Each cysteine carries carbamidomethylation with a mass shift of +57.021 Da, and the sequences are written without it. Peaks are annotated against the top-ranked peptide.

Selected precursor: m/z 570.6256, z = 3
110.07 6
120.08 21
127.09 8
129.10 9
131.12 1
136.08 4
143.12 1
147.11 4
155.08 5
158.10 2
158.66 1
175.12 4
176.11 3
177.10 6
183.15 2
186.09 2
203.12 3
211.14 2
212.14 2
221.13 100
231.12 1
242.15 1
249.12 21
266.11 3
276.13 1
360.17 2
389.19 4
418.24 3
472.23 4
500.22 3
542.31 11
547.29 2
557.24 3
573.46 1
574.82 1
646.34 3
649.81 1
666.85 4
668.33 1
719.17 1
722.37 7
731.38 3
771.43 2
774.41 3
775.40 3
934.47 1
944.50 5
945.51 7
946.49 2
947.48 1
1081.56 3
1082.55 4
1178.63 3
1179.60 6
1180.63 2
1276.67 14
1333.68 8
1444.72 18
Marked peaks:
- imm. H, 110.07
- imm. F, 120.08
- internal-GP-CO, 127.09
- y1-H2O, 129.10
- y1, 147.11
- internal-GP, 155.08
- internal-QG, 186.09
- a2, 221.13
- b2-H2O, 231.12
- b2, 249.12
- internal-FQ, 276.13
- internal-GPPH, 389.19
- y3, 418.24
- y4, 547.29
- y5, 646.34
- y13-H2O^2+, 722.37
- y13^2+, 731.38
- y6, 775.40
- y8, 945.51
- y9, 1082.55
- y10, 1179.60
- y11, 1276.67
- y12, 1333.68
- y13-NH3, 1444.72
Candidate sequences: {"TFQGPPHGIQ(+0.98)VERDK": 0.85}
Modified residues: deamidation on Q10; Molecular formula: C75H116N22O24; Matched intensity: 74%; Order not shown by the fragments: T1-F2, G8-I9, R13-D14

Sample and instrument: Species: Brachypodium distachyon. Proteins were cut into peptides with trypsin. Measurements were performed with Q Exactive HF as the instrument. Fragment m/z values are singly charged equivalents where a charge could be assigned, and as recorded otherwise.